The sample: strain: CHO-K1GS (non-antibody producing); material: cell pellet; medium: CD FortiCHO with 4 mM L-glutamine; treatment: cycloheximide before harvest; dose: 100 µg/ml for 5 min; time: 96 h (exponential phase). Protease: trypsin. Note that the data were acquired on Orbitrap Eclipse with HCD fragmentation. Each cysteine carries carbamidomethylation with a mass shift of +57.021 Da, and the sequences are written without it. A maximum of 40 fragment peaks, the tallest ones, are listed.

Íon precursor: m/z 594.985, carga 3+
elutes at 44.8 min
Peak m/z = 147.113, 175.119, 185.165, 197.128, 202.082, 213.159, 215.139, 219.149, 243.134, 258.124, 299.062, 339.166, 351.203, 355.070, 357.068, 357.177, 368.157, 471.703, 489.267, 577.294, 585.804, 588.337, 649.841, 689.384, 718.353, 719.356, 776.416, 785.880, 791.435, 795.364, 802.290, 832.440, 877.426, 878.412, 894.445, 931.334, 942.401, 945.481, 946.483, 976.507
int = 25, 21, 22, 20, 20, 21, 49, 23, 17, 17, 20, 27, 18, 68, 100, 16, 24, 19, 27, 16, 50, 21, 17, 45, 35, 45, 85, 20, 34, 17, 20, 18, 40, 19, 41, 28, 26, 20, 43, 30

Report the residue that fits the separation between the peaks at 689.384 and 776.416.
Subtraction gives 87.032, which matches the residue mass of serine (S) (87.032).

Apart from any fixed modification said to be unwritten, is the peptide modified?
No.

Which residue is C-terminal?
Lysine, i.e. K.

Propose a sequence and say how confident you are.
SNGLIHSANISTVNVEK
Assignment confidence: near certain, 99%

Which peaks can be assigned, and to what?
147.11 (y(1)), 202.08 (b(2)), 489.27 (y(4)), 588.34 (y(5)), 649.84 (y(12)++), 689.38 (y(6)), 776.42 (y(7)), 791.44 (y(15)++), 877.43 (b(9)-NH3), 894.45 (b(9))